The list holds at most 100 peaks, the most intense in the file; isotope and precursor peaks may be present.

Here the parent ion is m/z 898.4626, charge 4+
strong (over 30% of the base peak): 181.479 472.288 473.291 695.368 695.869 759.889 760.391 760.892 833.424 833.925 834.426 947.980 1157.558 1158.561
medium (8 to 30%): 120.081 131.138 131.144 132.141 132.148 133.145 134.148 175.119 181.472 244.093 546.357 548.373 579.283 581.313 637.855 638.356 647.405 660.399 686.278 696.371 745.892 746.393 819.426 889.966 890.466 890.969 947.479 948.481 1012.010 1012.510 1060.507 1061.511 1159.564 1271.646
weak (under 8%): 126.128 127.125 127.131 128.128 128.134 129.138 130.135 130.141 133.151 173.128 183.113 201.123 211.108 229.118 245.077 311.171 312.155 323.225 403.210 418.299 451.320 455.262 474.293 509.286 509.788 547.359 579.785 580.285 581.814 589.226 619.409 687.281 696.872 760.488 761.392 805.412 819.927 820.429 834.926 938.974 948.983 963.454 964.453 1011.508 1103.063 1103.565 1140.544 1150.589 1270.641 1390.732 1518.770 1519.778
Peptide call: (tmtpro)-DRNDLVSGIDEFLDQVTVLPPGEW(kyn)DPSIR
Match probability: 85%
Runners-up: anything else, probability 15%
Mods: a TMTpro tag on the N-terminus and oxidation to kynurenine on W24
Elemental formula: C152[13C]7H249N39[15N]2O53
Share of listed intensity explained: 83%
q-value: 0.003
Neutral mass: 3589.821 Da
Order not shown by the fragments: D1-D4, L5-V6, S7-G8, V16-V18, G22-D25, P26-I28
Peak annotations:
| m/z | ion |
|---|---|
| 175.119 | y1 |
| 472.288 | y4 |
| 963.454 | y8 |
| 1060.507 | y9 |
| 1157.558 | y10 |
| 579.283 | y10^2 |
| 1270.641 | y11 |
| 805.412 | b4 |
| 403.210 | b4^2 |
| 509.286 | b6^2 |
| 581.313 | b8^2 |
| 637.855 | b9^2 |
| 695.368 | b10^2 |
| 1518.770 | b11 |
| 759.889 | b11^2 |
| 833.424 | b12^2 |
| 889.966 | b13^2 |
| 947.479 | b14^2 |
| 1011.508 | b15^2 |
| 455.262 | y4-17 |
| 938.974 | b14-17^2 |
| 173.128 | int. VT-28 |
| 183.113 | int. VT-18 |
| 201.123 | int. VT |
| 229.118 | int. DL |
| 244.093 | int. DQ |
| 245.077 | int. DE |
| 589.226 | int. PGEW(kyn)D |
| 686.278 | int. PPGEW(kyn)D |
| 120.081 | imm(F) |
| 126.128 | reporter ion |
| 127.125 | reporter ion |
| 127.131 | reporter ion |
| 128.128 | reporter ion |
| 128.134 | reporter ion |
| 129.138 | reporter ion |
| 130.135 | reporter ion |
| 130.141 | reporter ion |
| 131.138 | reporter ion |
| 131.144 | reporter ion |
| 132.141 | reporter ion |
| 132.148 | reporter ion |
| 133.145 | reporter ion |
| 133.151 | reporter ion |
| 134.148 | reporter ion |
| 473.291 | y4 isotope |
| 474.293 | y4 2nd isotope |
| 509.788 | b6^2 isotope |
| 579.785 | y10^2 isotope |
| 580.285 | y10^2 2nd isotope |
| 581.814 | b8^2 isotope |
| 638.356 | b9^2 isotope |
| 687.281 | int. PPGEW(kyn)D isotope |
| 695.869 | b10^2 isotope |
| 696.371 | b10^2 2nd isotope |
| 696.872 | b10^2 3rd isotope |
| 760.391 | b11^2 isotope |
| 760.892 | b11^2 2nd isotope |
| 761.392 | b11^2 3rd isotope |
| 833.925 | b12^2 isotope |
| 834.426 | b12^2 2nd isotope |
| 834.926 | b12^2 3rd isotope |
| 890.466 | b13^2 isotope |
| 890.969 | b13^2 2nd isotope |
| 947.980 | b14^2 isotope |
| 948.481 | b14^2 2nd isotope |
| 948.983 | b14^2 3rd isotope |
| 964.453 | y8 isotope |
| 1061.511 | y9 isotope |
| 1158.561 | y10 isotope |
| 1159.564 | y10 2nd isotope |
| 1519.778 | b11 isotope |

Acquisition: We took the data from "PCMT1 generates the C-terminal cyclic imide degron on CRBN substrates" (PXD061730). Organisms in this study: Homo sapiens and Mus musculus. Experimental condition: run type: fraction series; material: hippocampus; tmt channels: wild type and Crbn knockout mice (4 each); fraction: 10. The peptides come from proteins digested with trypsin. The spectra come from Orbitrap Eclipse, and fragmentation was by HCD.